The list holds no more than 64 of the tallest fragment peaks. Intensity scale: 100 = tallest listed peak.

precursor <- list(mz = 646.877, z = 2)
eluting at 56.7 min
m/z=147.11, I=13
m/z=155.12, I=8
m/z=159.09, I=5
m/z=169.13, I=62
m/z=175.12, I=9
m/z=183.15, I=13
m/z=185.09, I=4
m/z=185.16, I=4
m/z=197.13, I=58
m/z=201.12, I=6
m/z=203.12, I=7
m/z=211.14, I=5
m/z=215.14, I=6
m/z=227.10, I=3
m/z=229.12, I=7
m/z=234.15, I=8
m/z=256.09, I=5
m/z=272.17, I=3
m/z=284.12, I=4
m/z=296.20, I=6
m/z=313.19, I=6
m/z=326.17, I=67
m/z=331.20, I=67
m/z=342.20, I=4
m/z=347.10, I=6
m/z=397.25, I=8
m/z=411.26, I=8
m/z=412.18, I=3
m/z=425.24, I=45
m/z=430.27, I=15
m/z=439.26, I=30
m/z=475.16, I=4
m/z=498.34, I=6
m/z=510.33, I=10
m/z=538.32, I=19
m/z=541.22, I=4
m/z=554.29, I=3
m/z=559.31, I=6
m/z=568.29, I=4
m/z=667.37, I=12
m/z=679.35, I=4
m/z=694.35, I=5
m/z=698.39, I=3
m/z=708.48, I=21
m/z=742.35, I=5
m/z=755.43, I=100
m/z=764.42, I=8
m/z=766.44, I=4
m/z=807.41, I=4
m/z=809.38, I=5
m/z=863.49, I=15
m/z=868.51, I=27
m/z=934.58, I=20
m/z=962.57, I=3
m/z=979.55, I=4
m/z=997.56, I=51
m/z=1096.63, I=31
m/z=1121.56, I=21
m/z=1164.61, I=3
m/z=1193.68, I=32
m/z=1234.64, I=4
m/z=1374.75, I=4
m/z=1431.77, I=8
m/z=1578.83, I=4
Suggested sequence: VPVELPVEVPSK
Estimated probability: 99%
Runners-up: none
Mods: none
Cleavages seen: 10 of 11
Organism: Homo sapiens
Neutral mass: 1291.739 Da
Order taken from the database: P6-V7
Peaks accounted for:
m/z=147.11, I=13 y1+
m/z=155.12, I=8 unknown
m/z=159.09, I=5 unknown
m/z=169.13, I=62 a2+
m/z=175.12, I=9 unknown
m/z=183.15, I=13 int. LP-CO
m/z=185.09, I=4 int. PS
m/z=185.16, I=4 unknown
m/z=197.13, I=58 b2+
m/z=201.12, I=6 int. VE-CO
m/z=203.12, I=7 unknown
m/z=211.14, I=5 int. LP
m/z=215.14, I=6 unknown
m/z=227.10, I=3 unknown
m/z=229.12, I=7 int. VE
m/z=234.15, I=8 y2+
m/z=256.09, I=5 unknown
m/z=272.17, I=3 unknown
m/z=284.12, I=4 unknown
m/z=296.20, I=6 b3+
m/z=313.19, I=6 y3-H2O+
m/z=326.17, I=67 int. PVE
m/z=331.20, I=67 y3+
m/z=342.20, I=4 int. VEL
m/z=347.10, I=6 unknown
m/z=397.25, I=8 a4+
m/z=411.26, I=8 unknown
m/z=412.18, I=3 unknown
m/z=425.24, I=45 b4+
m/z=430.27, I=15 y4+
m/z=439.26, I=30 int. PVEL
m/z=475.16, I=4 unknown
m/z=498.34, I=6 unknown
m/z=510.33, I=10 a5+
m/z=538.32, I=19 b5+
m/z=541.22, I=4 unknown
m/z=554.29, I=3 unknown
m/z=559.31, I=6 y5+
m/z=568.29, I=4 unknown
m/z=667.37, I=12 unknown
m/z=679.35, I=4 unknown
m/z=694.35, I=5 unknown
m/z=698.39, I=3 unknown
m/z=708.48, I=21 unknown
m/z=742.35, I=5 unknown
m/z=755.43, I=100 y7+
m/z=764.42, I=8 unknown
m/z=766.44, I=4 unknown
m/z=807.41, I=4 unknown
m/z=809.38, I=5 unknown
m/z=863.49, I=15 b8+
m/z=868.51, I=27 y8+
m/z=934.58, I=20 unknown
m/z=962.57, I=3 unknown
m/z=979.55, I=4 y9-H2O+
m/z=997.56, I=51 y9+
m/z=1096.63, I=31 y10+
m/z=1121.56, I=21 unknown
m/z=1164.61, I=3 unknown
m/z=1193.68, I=32 y11+
m/z=1234.64, I=4 unknown
m/z=1374.75, I=4 unknown
m/z=1431.77, I=8 unknown
m/z=1578.83, I=4 unknown

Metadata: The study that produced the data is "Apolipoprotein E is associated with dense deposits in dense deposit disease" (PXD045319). The sample was taken from Homo sapiens. Conditions of this sample: material: laser-microdissected glomeruli (FFPE kidney biopsy); clinical group: dense deposit disease. The proteins were cleaved with trypsin.